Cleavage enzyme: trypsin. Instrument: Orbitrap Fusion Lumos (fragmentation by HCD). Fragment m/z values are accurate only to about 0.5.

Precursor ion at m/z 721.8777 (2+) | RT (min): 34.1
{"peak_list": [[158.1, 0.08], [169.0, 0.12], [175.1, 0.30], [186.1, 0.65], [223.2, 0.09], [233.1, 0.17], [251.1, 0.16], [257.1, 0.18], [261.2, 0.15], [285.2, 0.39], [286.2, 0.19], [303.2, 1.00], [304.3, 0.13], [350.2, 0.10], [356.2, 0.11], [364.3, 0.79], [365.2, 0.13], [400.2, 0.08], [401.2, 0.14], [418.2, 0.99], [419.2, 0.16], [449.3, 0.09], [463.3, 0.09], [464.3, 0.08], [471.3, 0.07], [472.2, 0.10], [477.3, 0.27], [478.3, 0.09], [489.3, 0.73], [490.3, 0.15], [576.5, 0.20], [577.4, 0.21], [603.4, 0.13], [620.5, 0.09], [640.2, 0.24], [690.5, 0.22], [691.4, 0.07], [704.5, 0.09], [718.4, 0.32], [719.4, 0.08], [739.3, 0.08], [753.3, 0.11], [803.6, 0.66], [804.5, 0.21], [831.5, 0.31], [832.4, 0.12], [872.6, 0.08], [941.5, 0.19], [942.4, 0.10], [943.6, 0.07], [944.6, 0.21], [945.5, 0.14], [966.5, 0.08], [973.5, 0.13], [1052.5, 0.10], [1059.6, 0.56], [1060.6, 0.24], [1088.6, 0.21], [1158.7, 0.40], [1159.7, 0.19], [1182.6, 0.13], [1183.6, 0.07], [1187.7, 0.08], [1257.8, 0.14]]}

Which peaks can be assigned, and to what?
y3 303.2, y4 418.2, y5 489.3, b2 186.1, y10 1059.6, y11 1158.7, b3 285.2, y7 718.4, y8 831.5, y10 isotope 1060.6, y9 944.6, y11 isotope 1159.7, a3 257.1, y4 isotope 419.2, y5 isotope 490.3, y4-NH3 401.2, y9 isotope 945.5, y12 1257.8, y6 603.4, b2-NH3 169.0, y8 isotope 832.4, a4 356.2, a2 158.1, y7 isotope 719.4, y4-H2O 400.2

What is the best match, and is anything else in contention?
1) GQVVDLIDNADGVK, probability 99%